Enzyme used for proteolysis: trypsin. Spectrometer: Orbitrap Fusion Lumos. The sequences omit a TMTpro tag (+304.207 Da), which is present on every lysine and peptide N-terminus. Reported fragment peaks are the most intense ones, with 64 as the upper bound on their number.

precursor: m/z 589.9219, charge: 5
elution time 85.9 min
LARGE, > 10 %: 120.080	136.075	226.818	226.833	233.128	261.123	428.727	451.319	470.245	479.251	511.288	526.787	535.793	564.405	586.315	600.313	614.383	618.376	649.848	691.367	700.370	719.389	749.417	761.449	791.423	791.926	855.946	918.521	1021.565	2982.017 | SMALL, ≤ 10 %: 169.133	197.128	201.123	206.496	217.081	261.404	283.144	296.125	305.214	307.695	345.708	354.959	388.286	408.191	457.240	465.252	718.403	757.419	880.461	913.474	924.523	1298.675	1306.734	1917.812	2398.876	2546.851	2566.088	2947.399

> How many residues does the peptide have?
20 residues long.

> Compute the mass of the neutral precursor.
By the relation M = (m/z − 1.00728) × 5, M is 2944.573 Da.

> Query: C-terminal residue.
Lysine (K)

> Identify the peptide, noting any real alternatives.
AIDDHTLEVTLSEPVPYFYK
Confidence: 0.99

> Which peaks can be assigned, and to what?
{"120.080": "imm(F)", "136.075": "imm(Y)", "169.133": "internal PV-CO", "197.128": "internal PV", "201.123": "internal VT", "217.081": "internal SE", "233.128": "internal PY-CO", "261.123": "internal PY", "305.214": "intact tag", "307.695": "y2^2", "408.191": "internal PYF", "428.727": "b5^2", "451.319": "y1", "457.240": "internal PVPY", "470.245": "b6-H2O^2", "479.251": "b6^2", "511.288": "y5^2", "526.787": "b7-H2O^2", "535.793": "b7^2", "586.315": "parent-H2O^5", "600.313": "b8^2", "614.383": "y2", "649.848": "b9^2", "691.367": "b10-H2O^2", "700.370": "b10^2", "719.389": "b4", "761.449": "y3", "791.423": "b12-H2O^2", "791.926": "b12-H2O^2 isotope", "855.946": "b13-H2O^2", "913.474": "b14^2", "1021.565": "y5"}

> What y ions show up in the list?
y1, y2, y3 and y5.

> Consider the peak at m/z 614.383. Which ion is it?
For m/z 614.383, the assignment is y2: the last 2 residues (YK), charge 1+.

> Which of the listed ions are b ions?
b4, b5, b6, b7, b8, b9, b10 and b14.

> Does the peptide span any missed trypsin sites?
No site was missed.